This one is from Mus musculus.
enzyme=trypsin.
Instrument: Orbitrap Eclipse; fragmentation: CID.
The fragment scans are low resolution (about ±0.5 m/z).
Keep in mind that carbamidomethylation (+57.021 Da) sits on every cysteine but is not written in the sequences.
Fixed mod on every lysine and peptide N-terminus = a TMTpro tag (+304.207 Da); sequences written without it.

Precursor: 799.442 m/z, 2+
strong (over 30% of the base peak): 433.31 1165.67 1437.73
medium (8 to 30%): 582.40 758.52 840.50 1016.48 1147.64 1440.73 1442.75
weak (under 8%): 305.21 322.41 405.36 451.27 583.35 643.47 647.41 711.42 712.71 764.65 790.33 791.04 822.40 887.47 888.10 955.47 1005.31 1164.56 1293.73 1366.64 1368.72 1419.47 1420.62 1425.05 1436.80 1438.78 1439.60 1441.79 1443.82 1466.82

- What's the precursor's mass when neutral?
  Neutral mass: 1596.869 Da; formula: (m/z − 1.00728) × 2.

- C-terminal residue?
  Residue: lysine (K).

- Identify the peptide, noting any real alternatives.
  * QPLDEEMK (prob. 99%)

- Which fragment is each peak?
  - y7, 1165.67
- b1, 433.31
- y4, 840.50
- b4, 758.52
- b7, 1147.64
- b6, 1016.48
- y2, 582.40
- y5, 955.47
- y3, 711.42
- a1, 405.36
- y1, 451.27
- b3, 643.47
- b5, 887.47
- y4-H2O, 822.40

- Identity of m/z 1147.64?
  m/z 1147.64: b7, the first 7 residues (QPLDEEM), charge 1+.

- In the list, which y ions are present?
  y1, y2, y3, y4, y5 and y7.